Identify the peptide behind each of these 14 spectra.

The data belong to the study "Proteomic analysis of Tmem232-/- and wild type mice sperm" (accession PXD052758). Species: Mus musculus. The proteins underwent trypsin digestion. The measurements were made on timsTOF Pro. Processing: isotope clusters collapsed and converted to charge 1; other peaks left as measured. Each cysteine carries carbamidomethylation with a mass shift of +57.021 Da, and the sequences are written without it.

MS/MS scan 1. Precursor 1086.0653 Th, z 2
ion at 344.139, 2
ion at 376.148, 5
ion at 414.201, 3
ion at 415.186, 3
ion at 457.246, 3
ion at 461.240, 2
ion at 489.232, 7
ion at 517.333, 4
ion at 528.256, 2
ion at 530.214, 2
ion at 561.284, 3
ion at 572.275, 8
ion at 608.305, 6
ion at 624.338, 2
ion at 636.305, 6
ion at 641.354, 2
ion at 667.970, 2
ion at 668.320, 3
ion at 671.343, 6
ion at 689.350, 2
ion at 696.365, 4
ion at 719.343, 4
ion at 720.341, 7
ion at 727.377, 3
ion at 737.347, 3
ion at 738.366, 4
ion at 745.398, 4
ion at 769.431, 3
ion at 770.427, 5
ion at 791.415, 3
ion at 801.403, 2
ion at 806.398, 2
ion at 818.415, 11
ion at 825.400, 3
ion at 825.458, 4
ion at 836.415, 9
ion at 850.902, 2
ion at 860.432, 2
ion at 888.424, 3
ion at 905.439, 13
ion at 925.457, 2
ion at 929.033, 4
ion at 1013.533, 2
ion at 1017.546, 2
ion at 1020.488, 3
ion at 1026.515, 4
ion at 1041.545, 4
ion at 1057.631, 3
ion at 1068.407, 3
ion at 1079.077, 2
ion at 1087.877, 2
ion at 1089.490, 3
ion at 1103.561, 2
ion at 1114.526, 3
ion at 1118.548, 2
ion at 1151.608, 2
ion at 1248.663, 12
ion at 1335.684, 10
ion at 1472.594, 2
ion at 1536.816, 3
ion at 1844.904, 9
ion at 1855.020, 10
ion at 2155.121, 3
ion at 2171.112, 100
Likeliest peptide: FPDYLTVSPPIGDLQAFYK
Certainty: probable
Next best: none close
Modified residues: none | Molecular formula: C105H151N21O29 | Bonds covered: 7 of 18 | From protein: Arginine--tRNA ligase, cytoplasmic (Rars1, Q9D0I9)
Marked peaks: y3 457.246, y6 769.431, y10 1151.608, y11 1248.663, y12 1335.684, b5 636.305, b6 737.347, b7 836.415, b9 1020.488, b6-H2O 719.343, b7-H2O 818.415, b8-H2O 905.439, b17-NH3 1844.904, a5 608.305, p 2171.112, int. PDY 376.148, int. GDLQ 414.201, int. PDYL 489.232, int. PIGDLQ 624.338, int. PDYLTV 689.350

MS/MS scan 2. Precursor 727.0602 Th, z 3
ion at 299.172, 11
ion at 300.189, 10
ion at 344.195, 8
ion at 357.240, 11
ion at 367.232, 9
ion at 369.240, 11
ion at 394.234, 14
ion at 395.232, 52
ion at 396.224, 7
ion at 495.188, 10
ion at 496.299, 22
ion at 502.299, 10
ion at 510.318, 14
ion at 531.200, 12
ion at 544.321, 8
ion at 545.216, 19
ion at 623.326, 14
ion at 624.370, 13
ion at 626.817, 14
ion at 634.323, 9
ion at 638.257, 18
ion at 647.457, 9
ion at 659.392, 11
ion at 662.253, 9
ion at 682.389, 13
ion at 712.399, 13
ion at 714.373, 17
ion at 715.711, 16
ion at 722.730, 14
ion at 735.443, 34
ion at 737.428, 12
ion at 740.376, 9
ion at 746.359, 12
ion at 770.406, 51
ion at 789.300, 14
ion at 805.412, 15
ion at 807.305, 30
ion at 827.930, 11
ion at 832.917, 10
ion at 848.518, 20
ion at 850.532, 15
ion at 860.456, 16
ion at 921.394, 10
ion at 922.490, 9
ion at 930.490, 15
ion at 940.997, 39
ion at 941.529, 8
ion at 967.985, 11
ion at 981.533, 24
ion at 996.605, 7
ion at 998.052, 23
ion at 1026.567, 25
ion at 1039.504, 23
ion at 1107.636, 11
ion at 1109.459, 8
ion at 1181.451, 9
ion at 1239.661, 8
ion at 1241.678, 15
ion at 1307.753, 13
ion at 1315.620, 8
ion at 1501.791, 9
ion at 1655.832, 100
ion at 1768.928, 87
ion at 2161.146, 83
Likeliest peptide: QGILLDGDKDEFLLQVFTK
Certainty: probable
Next best: none close
Modified residues: none | Molecular formula: C100H159N23O31 | Bonds covered: 7 of 18 | From protein: 4-hydroxyphenylpyruvate dioxygenase-like protein (Hpdl, Q8K248)
Marked peaks: y3 395.232, y6 735.443, y7 848.518, y10 1239.661, y13(2+) 770.406, y14(2+) 827.930, y16(2+) 940.997, b3 299.172, b9-H2O 922.490

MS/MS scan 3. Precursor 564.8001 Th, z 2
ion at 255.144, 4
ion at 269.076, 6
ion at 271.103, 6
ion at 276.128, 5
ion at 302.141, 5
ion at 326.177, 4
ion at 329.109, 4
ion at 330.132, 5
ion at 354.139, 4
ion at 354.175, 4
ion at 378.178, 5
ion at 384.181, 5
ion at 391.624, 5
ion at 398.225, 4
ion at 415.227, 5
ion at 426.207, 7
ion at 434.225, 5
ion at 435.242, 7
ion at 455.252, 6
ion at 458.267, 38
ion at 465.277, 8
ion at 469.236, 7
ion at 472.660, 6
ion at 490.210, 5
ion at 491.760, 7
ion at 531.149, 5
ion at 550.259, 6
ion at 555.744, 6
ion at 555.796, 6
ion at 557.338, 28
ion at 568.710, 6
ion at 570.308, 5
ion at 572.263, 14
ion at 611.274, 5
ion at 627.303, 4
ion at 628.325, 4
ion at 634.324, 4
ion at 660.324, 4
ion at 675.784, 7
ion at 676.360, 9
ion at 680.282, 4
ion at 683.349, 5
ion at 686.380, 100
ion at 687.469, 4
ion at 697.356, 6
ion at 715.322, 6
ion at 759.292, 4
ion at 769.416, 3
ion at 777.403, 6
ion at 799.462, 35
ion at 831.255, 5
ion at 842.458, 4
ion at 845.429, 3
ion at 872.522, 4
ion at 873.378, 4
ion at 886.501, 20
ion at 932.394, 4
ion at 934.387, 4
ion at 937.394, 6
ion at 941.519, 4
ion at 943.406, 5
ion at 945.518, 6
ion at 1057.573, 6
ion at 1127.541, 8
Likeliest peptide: AGGGSIEVSVPR
Certainty: secure
Next best: none close
Modified residues: none | Molecular formula: C47H81N15O17 | Bonds covered: 6 of 11 | From protein: Far upstream element (FUSE) binding protein 3 (Fubp3, Q3TIX6)
Marked peaks: y4 458.267, y5 557.338, y6 686.380, y7 799.462, y8 886.501, y11 1057.573, b7 572.263, y2-NH3 255.144, y8-NH3(2+) 435.242, y10-H2O(2+) 491.760, p-H2O(2+) 555.796

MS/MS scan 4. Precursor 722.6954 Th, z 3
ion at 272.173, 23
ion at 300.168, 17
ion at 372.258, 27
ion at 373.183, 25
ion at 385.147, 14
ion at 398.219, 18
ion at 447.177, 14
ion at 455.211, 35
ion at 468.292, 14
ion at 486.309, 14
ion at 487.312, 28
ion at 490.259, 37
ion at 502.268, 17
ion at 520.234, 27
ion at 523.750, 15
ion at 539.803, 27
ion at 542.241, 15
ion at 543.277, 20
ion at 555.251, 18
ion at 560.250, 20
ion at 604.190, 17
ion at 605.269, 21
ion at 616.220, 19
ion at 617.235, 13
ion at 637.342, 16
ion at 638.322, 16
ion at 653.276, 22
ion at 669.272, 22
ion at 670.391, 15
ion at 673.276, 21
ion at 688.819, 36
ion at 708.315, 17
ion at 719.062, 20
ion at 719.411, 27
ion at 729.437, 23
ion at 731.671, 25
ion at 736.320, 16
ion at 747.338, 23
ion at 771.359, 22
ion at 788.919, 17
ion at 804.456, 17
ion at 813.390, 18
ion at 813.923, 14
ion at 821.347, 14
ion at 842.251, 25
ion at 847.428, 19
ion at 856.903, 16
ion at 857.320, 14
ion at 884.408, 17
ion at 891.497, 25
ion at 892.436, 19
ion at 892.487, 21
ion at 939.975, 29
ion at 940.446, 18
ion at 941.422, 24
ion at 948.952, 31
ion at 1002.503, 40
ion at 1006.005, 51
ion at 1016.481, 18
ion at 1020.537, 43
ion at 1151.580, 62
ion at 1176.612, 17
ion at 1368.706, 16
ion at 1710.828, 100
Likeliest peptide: GVIWSEETLMEYLENPKK
Certainty: probable
Next best: none close
Modified residues: none | Molecular formula: C98H152N22O31S | Bonds covered: 7 of 17 | From protein: Cytochrome c, testis-specific (Cyct, P00015)
Marked peaks: y3 372.258, y4 486.309, y7 891.497, y8 1020.537, y9 1151.580, y14 1710.828, y15(2+) 948.952, y4-H2O 468.292, y15-NH3(2+) 940.446, b8-H2O 884.408

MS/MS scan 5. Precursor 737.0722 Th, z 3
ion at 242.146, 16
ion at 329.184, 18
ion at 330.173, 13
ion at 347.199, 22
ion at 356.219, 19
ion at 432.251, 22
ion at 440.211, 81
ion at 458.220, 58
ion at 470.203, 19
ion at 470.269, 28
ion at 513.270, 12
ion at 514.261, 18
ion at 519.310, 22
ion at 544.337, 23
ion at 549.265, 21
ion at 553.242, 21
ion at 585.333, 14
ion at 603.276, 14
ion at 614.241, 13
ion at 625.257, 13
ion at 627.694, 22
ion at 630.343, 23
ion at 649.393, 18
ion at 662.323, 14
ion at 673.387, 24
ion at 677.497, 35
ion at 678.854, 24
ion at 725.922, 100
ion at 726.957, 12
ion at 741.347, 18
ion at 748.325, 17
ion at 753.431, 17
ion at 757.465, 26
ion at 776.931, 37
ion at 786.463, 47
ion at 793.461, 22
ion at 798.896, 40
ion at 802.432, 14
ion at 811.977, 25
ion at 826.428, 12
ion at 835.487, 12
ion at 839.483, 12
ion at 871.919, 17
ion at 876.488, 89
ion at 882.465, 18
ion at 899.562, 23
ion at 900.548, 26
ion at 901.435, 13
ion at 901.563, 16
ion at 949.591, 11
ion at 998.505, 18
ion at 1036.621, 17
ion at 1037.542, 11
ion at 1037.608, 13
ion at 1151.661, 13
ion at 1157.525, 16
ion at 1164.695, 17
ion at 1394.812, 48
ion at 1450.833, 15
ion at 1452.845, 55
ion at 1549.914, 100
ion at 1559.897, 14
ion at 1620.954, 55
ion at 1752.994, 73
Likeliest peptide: ESIQMAVGPFLHILEGNLLK
Certainty: probable
Next best: none close
Modified residues: none | Molecular formula: C101H165N25O28S | Bonds covered: 9 of 19 | From protein: Lysophosphatidic acid phosphatase type 6 (Acp6, Q8BP40)
Marked peaks: y5 544.337, y6 673.387, y7 786.463, y8 899.562, y9 1036.621, y13 1450.833, y13(2+) 725.922, y14 1549.914, y15 1620.954, y16(2+) 876.488, b4 458.220, b4-H2O 440.211, b7-H2O 741.347, int. SIQ 329.184, int. ILE 356.219

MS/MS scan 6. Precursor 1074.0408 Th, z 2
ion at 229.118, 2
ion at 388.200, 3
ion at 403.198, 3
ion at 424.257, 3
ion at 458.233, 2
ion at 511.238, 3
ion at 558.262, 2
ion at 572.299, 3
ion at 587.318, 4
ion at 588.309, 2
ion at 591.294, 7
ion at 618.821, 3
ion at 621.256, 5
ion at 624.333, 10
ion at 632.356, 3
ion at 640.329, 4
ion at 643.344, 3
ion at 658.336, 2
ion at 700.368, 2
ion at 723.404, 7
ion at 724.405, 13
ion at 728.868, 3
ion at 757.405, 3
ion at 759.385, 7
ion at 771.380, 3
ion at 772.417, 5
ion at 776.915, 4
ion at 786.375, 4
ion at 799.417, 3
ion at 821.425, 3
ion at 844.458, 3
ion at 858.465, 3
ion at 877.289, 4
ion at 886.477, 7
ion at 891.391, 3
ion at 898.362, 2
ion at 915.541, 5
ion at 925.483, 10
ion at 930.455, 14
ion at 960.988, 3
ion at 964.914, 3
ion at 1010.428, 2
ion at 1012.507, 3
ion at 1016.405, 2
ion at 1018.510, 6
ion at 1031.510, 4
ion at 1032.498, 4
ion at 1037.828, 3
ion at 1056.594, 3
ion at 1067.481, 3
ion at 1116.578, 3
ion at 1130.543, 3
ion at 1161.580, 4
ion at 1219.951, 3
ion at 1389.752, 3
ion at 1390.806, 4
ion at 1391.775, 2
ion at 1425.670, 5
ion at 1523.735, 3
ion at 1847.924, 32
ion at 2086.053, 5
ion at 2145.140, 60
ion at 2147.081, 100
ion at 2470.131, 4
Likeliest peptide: VEAPNLVYMVTGNPASDEIK
Certainty: probable
Next best: none close
Modified residues: none | Molecular formula: C94H151N23O32S | Bonds covered: 9 of 19 | From protein: von Willebrand factor (Vwf, Q8CIZ8)
Marked peaks: y5 591.294, y7 759.385, y9 930.455, y10 1031.510, y14 1523.735, y17 1847.924, b2 229.118, b6 624.333, b7 723.404, b8 886.477, b10 1116.578, p 2147.081, int. PNLV 424.257, int. PNLVY 587.318

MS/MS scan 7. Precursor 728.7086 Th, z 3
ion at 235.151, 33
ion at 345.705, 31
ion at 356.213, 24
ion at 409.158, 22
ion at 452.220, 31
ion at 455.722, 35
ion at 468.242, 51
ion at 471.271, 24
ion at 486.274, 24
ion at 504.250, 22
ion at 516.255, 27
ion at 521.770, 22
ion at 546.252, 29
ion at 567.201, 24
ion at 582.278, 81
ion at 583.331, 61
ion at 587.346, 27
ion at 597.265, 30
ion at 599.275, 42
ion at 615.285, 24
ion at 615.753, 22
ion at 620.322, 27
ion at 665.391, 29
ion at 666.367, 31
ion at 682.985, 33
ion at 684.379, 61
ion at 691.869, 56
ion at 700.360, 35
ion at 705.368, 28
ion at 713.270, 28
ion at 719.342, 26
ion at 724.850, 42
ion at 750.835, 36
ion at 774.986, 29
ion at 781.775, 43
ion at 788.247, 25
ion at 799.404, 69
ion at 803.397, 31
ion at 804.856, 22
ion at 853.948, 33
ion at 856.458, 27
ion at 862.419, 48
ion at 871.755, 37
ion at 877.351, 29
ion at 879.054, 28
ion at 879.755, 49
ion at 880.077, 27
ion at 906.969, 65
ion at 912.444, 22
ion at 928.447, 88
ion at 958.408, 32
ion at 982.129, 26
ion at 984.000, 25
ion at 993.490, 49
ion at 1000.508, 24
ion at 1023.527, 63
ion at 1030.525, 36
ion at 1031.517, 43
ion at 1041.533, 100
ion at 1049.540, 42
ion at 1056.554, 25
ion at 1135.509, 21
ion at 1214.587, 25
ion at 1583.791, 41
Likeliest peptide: SPTSINTTLDILEDTTLGHR
Certainty: probable
Next best: none close
Modified residues: none | Molecular formula: C92H154N26O35 | Bonds covered: 6 of 19 | From protein: Sodium channel protein type 7 subunit alpha (Scn7a, B1AYL1)
Marked peaks: y5 583.331, y6 684.379, y7 799.404, y8 928.447, y9 1041.533, y12(2+) 691.869, y6-H2O 666.367, y8-H2O(2+) 455.722, y9-H2O 1023.527, b5-H2O 468.242, b15-H2O 1583.791

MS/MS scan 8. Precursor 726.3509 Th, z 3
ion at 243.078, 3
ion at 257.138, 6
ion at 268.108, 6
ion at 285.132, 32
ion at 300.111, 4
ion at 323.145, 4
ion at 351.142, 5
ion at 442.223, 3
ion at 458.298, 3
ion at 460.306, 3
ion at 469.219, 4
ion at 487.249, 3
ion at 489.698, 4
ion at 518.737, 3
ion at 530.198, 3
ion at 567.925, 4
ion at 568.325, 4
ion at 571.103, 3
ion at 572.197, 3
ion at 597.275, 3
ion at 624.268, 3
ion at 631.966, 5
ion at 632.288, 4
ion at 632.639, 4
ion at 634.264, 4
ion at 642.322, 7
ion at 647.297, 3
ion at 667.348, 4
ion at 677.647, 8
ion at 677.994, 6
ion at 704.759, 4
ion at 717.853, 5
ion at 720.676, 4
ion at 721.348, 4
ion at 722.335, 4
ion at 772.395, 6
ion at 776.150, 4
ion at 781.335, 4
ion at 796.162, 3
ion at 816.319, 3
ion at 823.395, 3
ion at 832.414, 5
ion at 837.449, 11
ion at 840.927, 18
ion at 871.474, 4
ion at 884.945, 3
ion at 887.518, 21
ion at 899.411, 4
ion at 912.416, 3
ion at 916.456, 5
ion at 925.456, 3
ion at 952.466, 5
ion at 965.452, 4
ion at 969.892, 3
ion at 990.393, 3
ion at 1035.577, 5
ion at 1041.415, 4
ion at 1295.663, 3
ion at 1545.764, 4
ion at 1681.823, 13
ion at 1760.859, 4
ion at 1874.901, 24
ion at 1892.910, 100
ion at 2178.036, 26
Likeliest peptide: FHPDHFTCTFCLRPLTK
Certainty: secure
Next best: none close
Modified residues: only the fixed ones | Molecular formula: C99H145N27O25S2 | Bonds covered: 9 of 16 | From protein: Transforming growth factor beta-1-induced transcript 1 protein (Tgfb1i1, Q62219)
Marked peaks: y4 458.298, y7 887.518, y9(2+) 568.325, y10 1295.663, y12(2+) 772.395, y13(2+) 840.927, y15 1892.910, b2 285.132, b5 634.264, b6 781.335, b15(2+) 965.452, y13-NH3(2+) 832.414, y15-H2O 1874.901, a2 257.138, p-NH3(3+) 720.676

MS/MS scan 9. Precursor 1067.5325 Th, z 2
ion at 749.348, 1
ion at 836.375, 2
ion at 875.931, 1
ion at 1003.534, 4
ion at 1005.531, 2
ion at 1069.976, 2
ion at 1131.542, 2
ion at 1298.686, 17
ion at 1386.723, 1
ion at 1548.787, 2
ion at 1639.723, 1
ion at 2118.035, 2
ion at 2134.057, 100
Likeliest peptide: GNVLSDYSPPTPPPETGLHR
Certainty: probable
Next best: none close
Modified residues: none | Molecular formula: C94H144N26O31 | Bonds covered: 5 of 19 | From protein: Phosphatidylethanolamine-binding protein 4 (Pebp4, Q9D9G2)
Marked peaks: y9 1003.534, y12 1298.686, y14 1548.787, y16(2+) 875.931, b7 749.348, b8 836.375, b11 1131.542, p 2134.057

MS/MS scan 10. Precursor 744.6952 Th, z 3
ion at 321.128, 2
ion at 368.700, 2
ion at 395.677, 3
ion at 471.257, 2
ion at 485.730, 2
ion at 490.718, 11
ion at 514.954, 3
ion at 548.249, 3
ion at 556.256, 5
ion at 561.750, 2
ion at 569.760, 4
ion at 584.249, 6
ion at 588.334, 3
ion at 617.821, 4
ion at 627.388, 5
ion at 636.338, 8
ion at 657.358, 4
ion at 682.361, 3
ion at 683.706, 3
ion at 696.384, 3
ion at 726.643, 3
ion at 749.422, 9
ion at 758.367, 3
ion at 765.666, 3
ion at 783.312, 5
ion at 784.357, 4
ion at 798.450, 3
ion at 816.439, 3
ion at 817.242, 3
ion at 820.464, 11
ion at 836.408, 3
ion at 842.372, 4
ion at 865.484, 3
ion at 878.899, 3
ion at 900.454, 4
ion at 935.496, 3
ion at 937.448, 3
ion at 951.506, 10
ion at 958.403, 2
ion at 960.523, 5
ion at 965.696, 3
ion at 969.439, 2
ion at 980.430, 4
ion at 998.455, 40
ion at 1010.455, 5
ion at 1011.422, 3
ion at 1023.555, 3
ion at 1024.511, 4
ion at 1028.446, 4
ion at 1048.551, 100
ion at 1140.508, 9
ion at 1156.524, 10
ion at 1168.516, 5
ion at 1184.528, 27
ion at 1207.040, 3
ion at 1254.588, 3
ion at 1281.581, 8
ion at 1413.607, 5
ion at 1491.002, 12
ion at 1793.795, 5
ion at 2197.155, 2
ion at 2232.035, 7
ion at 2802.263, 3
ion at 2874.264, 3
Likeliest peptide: GVFRYCNTWPMAISMLASK
Certainty: probable
Next best: none close
Modified residues: only the fixed ones | Molecular formula: C100H154N26O26S3 | Bonds covered: 6 of 18 | From protein: Sorbitol dehydrogenase (Sord, Q64442)
Marked peaks: y6 636.338, y7 749.422, y8 820.464, y9 951.506, y10 1048.551, y11(2+) 617.821, b8 998.455, b9 1184.528, b10 1281.581, b8-H2O 980.430, b8-H2O(2+) 490.718, b9-NH3(2+) 584.249

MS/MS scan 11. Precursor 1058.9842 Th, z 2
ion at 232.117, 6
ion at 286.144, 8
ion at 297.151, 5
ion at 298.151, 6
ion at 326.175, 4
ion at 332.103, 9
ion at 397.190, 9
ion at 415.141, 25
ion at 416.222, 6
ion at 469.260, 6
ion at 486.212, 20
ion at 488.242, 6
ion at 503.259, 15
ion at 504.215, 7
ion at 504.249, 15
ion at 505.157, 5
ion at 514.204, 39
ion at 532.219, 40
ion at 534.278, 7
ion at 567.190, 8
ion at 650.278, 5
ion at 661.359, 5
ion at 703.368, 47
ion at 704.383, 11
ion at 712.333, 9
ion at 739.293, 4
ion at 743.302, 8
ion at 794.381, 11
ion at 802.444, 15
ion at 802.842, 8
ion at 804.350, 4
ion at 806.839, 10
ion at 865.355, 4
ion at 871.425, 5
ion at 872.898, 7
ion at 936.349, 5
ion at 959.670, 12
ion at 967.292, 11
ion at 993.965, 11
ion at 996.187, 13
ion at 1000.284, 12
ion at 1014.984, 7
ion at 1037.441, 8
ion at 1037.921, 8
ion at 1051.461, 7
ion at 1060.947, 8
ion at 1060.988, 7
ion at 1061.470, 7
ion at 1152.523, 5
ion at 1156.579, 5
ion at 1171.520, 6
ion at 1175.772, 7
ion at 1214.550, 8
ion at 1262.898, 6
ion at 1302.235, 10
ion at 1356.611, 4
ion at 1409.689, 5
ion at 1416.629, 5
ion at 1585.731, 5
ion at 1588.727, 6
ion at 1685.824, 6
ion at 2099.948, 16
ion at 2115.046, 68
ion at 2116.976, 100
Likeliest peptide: CGNTVPDDDNQVVSLSPGSR
Certainty: probable
Next best: none close
Modified residues: only the fixed ones | Molecular formula: C84H137N27O35S | Bonds covered: 6 of 19 | From protein: Laminin subunit beta-1 (Lamb1, P02469)
Marked peaks: y4 416.222, y5 503.259, y7 703.368, y8 802.444, y15 1585.731, b3 332.103, b5 532.219, b4-H2O 415.141, b5-H2O 514.204

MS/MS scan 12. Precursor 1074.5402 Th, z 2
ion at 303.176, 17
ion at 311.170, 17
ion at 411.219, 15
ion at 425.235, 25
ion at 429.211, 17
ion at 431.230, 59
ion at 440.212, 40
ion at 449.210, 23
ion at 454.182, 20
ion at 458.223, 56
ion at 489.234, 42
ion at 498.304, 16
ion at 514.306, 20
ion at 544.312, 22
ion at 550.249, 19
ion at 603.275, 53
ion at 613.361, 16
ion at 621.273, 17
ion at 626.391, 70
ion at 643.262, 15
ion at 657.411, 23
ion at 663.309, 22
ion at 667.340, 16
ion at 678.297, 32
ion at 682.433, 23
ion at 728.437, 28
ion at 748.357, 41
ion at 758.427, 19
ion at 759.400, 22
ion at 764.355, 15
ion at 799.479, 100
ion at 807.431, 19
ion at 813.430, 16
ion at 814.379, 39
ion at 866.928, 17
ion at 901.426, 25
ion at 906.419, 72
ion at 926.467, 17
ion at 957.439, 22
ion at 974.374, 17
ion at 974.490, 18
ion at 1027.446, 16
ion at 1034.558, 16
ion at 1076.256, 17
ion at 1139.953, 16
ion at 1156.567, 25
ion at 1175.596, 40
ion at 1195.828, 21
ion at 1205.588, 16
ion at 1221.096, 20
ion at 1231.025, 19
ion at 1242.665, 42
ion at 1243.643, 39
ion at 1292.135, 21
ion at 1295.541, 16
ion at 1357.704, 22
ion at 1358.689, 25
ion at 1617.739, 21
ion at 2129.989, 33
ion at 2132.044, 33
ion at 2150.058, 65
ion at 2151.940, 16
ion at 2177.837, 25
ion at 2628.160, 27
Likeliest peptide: NLETYGLDPCSVAAILQQR
Certainty: secure
Next best: none close
Modified residues: only the fixed ones | Molecular formula: C92H150N26O31S | Bonds covered: 10 of 18 | From protein: Eukaryotic translation initiation factor 2D (Eif2d, Q61211)
Marked peaks: y2 303.176, y3 431.230, y4 544.312, y5 657.411, y6 728.437, y7 799.479, y11 1242.665, y12 1357.704, b4 458.223, b6 678.297, b8 906.419, b4-H2O 440.212, b5-H2O 603.275

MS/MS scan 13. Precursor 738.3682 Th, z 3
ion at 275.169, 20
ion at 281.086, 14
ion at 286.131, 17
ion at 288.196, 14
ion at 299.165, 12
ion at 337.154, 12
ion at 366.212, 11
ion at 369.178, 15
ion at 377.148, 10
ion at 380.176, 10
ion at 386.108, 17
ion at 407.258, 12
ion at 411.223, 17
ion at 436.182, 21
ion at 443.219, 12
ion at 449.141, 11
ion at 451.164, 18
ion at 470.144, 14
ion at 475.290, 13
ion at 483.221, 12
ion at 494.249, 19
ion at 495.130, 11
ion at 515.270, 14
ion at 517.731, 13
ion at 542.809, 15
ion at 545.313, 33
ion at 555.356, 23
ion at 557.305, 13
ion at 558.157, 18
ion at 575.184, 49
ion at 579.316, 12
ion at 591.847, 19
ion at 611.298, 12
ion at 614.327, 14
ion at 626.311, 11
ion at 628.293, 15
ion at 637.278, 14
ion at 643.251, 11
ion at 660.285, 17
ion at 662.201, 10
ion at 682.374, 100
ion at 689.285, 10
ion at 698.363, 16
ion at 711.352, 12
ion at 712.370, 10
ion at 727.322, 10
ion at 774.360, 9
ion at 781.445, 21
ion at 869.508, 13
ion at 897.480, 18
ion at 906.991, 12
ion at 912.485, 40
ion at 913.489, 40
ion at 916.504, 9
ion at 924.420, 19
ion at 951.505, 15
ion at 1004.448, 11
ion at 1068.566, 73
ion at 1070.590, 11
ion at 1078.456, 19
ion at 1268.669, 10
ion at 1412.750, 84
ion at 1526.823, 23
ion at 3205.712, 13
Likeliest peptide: CGGQGDLLSGSLGVMVHWALR
Certainty: probable
Next best: none close
Modified residues: only the fixed ones | Molecular formula: C95H153N29O28S2 | Bonds covered: 9 of 20 | From protein: ATP-dependent (S)-NAD(P)H-hydrate dehydratase (Naxd, Q9CZ42)
Marked peaks: y2 288.196, y4 545.313, y5 682.374, y6 781.445, y7 912.485, y9 1068.566, y11 1268.669, y13 1412.750, b6 575.184, y13-NH3(2+) 698.363, y17-NH3(2+) 897.480, b4-NH3 386.108, b6-NH3 558.157, int. VHWA 494.249, y7 M+1 913.489

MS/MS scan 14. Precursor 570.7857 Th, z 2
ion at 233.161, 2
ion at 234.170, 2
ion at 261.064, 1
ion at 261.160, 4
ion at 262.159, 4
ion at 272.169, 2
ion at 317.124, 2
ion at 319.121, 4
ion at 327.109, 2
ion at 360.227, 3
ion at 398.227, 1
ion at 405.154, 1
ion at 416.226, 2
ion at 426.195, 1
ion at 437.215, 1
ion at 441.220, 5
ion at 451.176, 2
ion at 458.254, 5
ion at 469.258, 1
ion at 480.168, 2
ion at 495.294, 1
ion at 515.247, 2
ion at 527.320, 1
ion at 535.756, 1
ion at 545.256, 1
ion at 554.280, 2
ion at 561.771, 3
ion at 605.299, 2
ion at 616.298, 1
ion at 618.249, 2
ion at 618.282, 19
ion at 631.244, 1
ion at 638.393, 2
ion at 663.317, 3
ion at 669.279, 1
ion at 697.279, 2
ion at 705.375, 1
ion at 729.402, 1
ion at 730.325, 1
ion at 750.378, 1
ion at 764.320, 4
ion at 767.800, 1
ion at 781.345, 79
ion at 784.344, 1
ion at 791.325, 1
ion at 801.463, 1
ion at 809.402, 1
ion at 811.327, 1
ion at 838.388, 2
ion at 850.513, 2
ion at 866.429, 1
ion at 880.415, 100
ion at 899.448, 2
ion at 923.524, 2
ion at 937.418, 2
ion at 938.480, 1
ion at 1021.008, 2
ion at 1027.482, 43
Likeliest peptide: IFVYCWPR
Certainty: secure
Next best: none close
Modified residues: only the fixed ones | Molecular formula: C56H77N13O11S | Bonds covered: 6 of 7
Marked peaks: y2 272.169, y3 458.254, y4 618.282, y5 781.345, y6 880.415, y7 1027.482, b2 261.160, b3 360.227, y3-NH3 441.220, y5-NH3 764.320